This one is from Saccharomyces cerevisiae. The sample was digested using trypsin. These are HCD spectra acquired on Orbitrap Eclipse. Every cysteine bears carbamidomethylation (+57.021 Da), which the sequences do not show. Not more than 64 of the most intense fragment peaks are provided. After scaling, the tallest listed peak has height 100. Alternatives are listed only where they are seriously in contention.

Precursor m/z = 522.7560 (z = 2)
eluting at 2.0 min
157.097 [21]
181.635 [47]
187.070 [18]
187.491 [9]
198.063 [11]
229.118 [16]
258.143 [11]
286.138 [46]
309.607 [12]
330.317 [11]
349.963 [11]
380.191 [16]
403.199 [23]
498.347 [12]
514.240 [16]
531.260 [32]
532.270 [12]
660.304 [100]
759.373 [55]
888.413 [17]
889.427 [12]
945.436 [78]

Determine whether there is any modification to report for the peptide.
No, there is none to report.

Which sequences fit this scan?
{"VGEVEQNNR": "very strong"}

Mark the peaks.
157.10  b2
187.07  int. GE
229.12  int. EV
258.14  a3
286.14  b3
380.19  y6(2+)
403.20  y3
514.24  prec-NH3(2+)
531.26  y4
660.30  y5
759.37  y6
888.41  y7
945.44  y8

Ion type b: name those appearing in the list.
b2 and b3.

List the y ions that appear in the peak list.
y3, y4, y5, y6, y7 and y8.

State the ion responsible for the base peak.
Identity of m/z 660.304: y5 - the last 5 residues (EQNNR), charge 1+.